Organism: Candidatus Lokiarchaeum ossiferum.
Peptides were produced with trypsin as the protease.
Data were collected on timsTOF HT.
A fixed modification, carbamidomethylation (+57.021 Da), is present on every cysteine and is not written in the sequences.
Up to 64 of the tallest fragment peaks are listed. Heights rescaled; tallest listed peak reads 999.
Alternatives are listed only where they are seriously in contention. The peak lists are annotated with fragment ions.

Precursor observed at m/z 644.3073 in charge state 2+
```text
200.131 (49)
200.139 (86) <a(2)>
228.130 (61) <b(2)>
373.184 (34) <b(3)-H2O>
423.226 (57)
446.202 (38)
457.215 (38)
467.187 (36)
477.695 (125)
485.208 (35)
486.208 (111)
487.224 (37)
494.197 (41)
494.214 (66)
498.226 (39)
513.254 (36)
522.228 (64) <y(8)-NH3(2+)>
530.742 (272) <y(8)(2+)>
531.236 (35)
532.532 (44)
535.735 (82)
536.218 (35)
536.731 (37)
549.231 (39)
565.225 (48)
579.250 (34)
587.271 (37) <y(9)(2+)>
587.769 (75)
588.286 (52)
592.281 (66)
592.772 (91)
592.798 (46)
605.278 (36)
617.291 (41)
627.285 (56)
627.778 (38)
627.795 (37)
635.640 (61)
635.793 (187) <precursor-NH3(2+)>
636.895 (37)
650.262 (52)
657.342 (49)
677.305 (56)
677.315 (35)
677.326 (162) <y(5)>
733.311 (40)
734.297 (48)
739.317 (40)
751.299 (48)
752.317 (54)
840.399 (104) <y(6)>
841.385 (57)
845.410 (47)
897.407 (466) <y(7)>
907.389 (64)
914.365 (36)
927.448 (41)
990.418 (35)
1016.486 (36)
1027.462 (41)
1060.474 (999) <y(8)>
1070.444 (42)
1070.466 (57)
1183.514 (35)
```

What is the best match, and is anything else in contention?
NIYGYHETYK (0.98)

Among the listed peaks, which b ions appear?
b2.

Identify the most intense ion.
At m/z 1060.474 the ion is y(8), which denotes the last 8 residues (YGYHETYK), charge 1+.